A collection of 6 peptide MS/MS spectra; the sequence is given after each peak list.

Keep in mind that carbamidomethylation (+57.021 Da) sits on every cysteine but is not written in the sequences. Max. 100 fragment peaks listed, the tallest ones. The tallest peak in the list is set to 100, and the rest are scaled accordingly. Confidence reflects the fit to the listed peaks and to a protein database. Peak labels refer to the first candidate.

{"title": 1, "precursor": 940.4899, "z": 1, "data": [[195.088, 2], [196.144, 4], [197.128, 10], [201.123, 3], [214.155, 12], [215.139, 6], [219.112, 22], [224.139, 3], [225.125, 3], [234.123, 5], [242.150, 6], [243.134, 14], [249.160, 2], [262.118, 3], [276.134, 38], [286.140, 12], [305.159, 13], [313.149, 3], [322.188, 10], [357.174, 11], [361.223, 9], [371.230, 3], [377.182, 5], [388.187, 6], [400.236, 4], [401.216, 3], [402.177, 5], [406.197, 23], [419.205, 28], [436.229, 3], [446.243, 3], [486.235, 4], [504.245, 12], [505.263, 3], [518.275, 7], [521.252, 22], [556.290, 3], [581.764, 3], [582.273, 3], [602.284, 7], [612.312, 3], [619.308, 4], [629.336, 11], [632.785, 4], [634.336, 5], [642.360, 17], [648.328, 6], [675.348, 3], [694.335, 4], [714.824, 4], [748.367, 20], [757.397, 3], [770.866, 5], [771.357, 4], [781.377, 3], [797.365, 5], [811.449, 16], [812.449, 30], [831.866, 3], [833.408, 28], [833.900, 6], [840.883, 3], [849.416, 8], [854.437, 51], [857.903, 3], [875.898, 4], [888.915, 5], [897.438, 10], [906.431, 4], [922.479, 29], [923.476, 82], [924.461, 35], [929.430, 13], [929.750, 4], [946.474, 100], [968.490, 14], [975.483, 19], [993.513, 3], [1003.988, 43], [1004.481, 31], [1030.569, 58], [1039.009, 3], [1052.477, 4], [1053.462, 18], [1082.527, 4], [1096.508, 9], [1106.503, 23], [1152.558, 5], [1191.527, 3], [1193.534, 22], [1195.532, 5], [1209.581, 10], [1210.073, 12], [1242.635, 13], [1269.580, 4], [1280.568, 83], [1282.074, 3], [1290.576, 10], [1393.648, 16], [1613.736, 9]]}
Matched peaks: {"322.188": "y2", "436.229": "y3", "811.449": "y6", "243.134": "b2", "406.197": "b3", "505.263": "b4", "619.308": "b5", "518.275": "y4-NH3", "602.284": "b5-NH3", "748.367": "b6-H2O", "215.139": "a2", "922.479": "precursor-H2O"}
Candidate: ELYVNFR (firm)
Calculated mass: 939.4814 Da
Intensity explained: 11%
Protein: ADP/ATP translocase (NEMVEDRAFT_v1g239511, A7RN38)
Taxon: Nematostella vectensis

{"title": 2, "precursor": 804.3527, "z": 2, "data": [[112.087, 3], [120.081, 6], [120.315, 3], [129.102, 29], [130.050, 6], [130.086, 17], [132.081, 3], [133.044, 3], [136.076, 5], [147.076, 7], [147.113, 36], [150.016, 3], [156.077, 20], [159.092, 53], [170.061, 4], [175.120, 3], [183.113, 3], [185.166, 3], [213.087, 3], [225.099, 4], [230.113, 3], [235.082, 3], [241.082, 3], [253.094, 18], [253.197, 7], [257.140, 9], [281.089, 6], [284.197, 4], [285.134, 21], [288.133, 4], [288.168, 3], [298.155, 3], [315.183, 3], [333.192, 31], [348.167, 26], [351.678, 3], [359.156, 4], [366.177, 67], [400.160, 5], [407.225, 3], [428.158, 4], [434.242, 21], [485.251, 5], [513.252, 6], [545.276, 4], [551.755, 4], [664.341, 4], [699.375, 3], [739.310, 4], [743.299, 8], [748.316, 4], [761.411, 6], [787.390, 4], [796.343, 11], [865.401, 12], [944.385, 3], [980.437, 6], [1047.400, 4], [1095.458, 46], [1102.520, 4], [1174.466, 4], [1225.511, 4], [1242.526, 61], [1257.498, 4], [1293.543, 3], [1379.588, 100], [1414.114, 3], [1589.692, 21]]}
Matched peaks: {"147.113": "y1", "333.192": "y2", "434.242": "y3", "865.401": "y7", "980.437": "y8", "1095.458": "y9", "1242.526": "y10", "1379.588": "y11", "366.177": "b3", "513.252": "b4", "743.299": "b6", "944.385": "b8", "1174.466": "b10", "129.102": "y1-H2O", "130.086": "y1-NH3", "315.183": "y2-H2O", "545.276": "y4-H2O", "1225.511": "y10-NH3", "348.167": "b3-H2O", "1257.498": "b11-H2O", "485.251": "a4", "225.099": "int(DH-CO)", "253.094": "int(DH)", "257.140": "int(HF-CO)", "285.134": "int(HF)", "288.133": "int(TW)", "400.160": "int(DHF)", "120.081": "immonium F", "159.092": "immonium W"}
Candidate: LDHFDDSNTETWK (firm)
Calculated mass: 1606.6900 Da
Intensity explained: 76%
Protein: Serine protease K12H4.7 (NEMVEDRAFT_v1g204006, A7RYG7)
Taxon: Nematostella vectensis

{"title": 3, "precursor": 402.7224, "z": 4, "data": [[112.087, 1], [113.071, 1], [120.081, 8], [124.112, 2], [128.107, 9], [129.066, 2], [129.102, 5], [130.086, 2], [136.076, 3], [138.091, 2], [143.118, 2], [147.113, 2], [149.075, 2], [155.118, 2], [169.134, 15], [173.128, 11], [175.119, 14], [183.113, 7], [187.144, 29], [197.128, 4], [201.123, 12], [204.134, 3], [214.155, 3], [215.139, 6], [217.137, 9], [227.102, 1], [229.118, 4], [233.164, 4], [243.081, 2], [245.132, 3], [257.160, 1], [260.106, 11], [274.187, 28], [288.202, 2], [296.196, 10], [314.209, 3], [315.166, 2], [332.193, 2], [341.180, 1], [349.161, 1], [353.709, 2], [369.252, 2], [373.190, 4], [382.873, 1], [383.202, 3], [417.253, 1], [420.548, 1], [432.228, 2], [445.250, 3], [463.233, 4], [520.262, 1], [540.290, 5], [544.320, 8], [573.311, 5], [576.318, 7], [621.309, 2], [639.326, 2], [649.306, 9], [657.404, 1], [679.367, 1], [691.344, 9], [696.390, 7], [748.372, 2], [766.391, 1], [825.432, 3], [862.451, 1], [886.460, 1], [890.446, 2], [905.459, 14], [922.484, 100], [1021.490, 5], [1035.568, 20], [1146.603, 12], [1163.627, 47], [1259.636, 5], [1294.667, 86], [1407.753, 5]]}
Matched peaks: {"175.119": "y1", "274.187": "y2", "540.290": "y4", "696.390": "y5", "825.432": "y6", "922.484": "y7", "1035.568": "y8", "1163.627": "y9", "1294.667": "y10", "432.228": "y10³⁺", "1407.753": "y11", "201.123": "b2", "314.209": "b3", "445.250": "b4", "573.311": "b5", "257.160": "y2-NH3", "679.367": "y5-NH3", "905.459": "y7-NH3", "1146.603": "y9-NH3", "639.326": "y10-NH3²⁺", "183.113": "b2-H2O", "296.196": "b3-H2O", "173.128": "a2", "417.253": "a4", "187.144": "int(TL-CO)", "197.128": "int(TL-H2O)", "215.139": "int(TL)", "217.137": "int(LM-CO)", "227.102": "int(PE)", "229.118": "int(EV)", "245.132": "int(LM)", "260.106": "int(MQ)", "373.190": "int(LMQ)", "383.202": "int(PER)", "520.262": "int(PERH)", "649.306": "int(PERHE)", "748.372": "int(PERHEV)", "112.087": "immonium R-NH3"}
Candidate: VTLMQIPERHEVR (firm)
Calculated mass: 1606.8613 Da
Intensity explained: 79%
Protein: RRM domain-containing protein (NEMVEDRAFT_v1g113484, A7SCN6)
Taxon: Nematostella vectensis

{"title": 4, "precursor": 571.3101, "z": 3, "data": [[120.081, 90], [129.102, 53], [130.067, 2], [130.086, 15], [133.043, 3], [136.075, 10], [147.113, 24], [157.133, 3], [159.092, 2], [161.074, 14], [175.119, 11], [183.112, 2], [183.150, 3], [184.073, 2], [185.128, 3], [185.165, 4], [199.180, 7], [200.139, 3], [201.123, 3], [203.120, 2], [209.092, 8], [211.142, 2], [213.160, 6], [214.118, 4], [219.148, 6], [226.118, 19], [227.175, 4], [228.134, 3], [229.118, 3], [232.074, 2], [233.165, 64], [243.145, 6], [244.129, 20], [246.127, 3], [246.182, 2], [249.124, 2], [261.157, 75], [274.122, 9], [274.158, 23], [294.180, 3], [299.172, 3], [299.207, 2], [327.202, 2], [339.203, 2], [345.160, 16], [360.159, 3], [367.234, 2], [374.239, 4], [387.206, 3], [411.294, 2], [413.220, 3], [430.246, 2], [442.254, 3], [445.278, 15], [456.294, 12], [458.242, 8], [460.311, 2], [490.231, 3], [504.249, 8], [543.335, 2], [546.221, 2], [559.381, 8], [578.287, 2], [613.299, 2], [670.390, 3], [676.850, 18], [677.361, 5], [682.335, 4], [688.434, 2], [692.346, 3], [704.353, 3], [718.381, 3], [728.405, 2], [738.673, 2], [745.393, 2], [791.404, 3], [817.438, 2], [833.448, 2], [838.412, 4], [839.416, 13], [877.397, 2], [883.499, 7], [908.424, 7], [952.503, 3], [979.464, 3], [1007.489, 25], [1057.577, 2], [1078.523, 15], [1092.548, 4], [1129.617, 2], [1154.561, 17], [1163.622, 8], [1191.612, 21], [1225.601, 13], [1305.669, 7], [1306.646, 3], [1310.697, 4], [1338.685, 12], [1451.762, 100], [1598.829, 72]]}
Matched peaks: {"147.113": "y1", "374.239": "y3", "445.278": "y4", "676.850": "y11²⁺", "1598.829": "y13", "261.157": "b2", "1338.685": "b11", "1451.762": "b12", "129.102": "y1-H2O", "130.086": "y1-NH3", "243.145": "y2-H2O", "244.129": "y2-NH3", "791.404": "y13-NH3²⁺", "233.165": "a2", "157.133": "int(AI-CO)", "185.128": "int(AI)", "200.139": "int(NL-CO)", "214.118": "int(VN)", "228.134": "int(NL)", "299.172": "int(AIN)", "327.202": "int(VNL)", "120.081": "immonium F"}
Candidate: IFVNLRDFFDAINK (firm)
Calculated mass: 1710.9093 Da
Intensity explained: 57%
Protein: Uncharacterized protein (NEMVEDRAFT_v1g246312, A7SN52)
Taxon: Nematostella vectensis

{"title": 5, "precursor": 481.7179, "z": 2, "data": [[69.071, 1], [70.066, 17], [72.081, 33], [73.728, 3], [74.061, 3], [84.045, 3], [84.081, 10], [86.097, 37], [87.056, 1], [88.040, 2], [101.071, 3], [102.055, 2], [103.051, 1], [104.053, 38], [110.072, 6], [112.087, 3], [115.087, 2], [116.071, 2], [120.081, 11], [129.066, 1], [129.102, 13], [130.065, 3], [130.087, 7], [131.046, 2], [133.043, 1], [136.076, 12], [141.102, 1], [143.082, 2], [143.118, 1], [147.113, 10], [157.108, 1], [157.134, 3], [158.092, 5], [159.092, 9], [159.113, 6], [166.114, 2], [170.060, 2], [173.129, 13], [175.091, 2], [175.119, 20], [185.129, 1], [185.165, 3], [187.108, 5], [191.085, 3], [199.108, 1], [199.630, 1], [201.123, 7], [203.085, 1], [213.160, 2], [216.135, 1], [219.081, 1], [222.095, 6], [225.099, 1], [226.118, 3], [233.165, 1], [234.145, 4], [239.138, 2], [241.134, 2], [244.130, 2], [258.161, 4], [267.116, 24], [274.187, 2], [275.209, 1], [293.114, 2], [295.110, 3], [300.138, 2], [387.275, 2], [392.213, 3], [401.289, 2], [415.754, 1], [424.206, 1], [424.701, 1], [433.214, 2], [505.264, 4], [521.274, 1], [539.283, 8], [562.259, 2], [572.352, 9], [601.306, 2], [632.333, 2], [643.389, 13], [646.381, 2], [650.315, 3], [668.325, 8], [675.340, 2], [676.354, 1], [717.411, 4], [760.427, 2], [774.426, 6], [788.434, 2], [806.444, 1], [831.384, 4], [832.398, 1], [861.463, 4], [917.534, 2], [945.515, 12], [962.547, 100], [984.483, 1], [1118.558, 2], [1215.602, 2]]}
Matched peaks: {"147.113": "y1", "234.145": "y2", "392.213": "y4", "539.283": "y5", "668.325": "y6", "831.384": "y7", "295.110": "b2", "129.102": "y1-H2O", "130.087": "y1-NH3", "216.135": "y2-H2O", "521.274": "y5-H2O", "650.315": "y6-H2O", "267.116": "a2", "74.061": "immonium T", "84.045": "immonium E-H2O", "84.081": "immonium K-NH3", "102.055": "immonium E", "104.053": "immonium M", "120.081": "immonium F", "136.076": "immonium Y"}
Candidate: MYEFGTSK (firm)
Calculated mass: 961.4215 Da
Intensity explained: 28%
Protein: Coatomer subunit alpha (NEMVEDRAFT_v1g187173, A7S9A4)
Taxon: Nematostella vectensis

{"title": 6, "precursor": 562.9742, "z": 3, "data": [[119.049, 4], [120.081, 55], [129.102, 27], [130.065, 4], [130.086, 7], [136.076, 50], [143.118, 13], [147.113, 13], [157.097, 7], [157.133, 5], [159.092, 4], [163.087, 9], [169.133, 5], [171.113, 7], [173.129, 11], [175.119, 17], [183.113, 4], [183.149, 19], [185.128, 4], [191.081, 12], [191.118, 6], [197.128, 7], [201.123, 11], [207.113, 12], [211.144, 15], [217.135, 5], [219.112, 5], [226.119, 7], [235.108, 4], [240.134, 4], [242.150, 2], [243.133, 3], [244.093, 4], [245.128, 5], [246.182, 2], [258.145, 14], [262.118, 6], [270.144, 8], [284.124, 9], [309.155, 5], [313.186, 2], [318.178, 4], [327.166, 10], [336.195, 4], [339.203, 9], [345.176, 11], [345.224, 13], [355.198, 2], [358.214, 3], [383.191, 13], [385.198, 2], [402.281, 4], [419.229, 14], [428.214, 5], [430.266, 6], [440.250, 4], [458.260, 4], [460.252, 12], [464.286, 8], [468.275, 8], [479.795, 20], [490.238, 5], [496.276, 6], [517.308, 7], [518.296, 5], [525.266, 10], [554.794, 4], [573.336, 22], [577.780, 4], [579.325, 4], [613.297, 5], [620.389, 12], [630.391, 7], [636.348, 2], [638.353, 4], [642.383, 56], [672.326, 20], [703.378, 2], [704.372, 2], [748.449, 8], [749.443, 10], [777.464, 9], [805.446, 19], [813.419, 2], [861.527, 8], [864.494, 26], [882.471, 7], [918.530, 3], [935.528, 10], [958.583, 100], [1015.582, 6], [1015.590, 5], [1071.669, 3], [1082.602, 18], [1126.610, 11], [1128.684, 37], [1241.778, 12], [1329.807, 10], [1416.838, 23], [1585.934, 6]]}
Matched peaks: {"147.113": "y1", "642.383": "y6", "805.446": "y7", "918.530": "y8", "1015.582": "y9", "185.128": "b2", "313.186": "b3", "428.214": "b4", "525.266": "b5", "882.471": "b8", "129.102": "y1-H2O", "130.086": "y1-NH3", "157.133": "a2", "284.124": "int(PGE)", "358.214": "int(FPL)", "383.191": "int(PGEV)", "496.276": "int(PGEVL)", "120.081": "immonium F", "136.076": "immonium Y"}
Candidate: LAQDPFPLYPGEVLK (firm)
Calculated mass: 1685.9029 Da
Intensity explained: 28%
Protein: Major vault protein (NEMVEDRAFT_v1g190506, A7SJL4)
Taxon: Nematostella vectensis

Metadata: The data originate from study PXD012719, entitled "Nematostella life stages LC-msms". The material is from Nematostella vectensis. Eggs dejellied with cysteine; lysis in 8 M urea/ammonium bicarbonate, DTT/iodoacetamide, trypsin digestion, C18 StageTip desalting; nanoUHPLC 180-min gradient on 50 cm PepMap C18, Q Exactive Plus, data-dependent top-15 HCD. Protease: trypsin. Peaks come from MaxQuant's processed lists, in which most multiply charged fragments are given as 1+.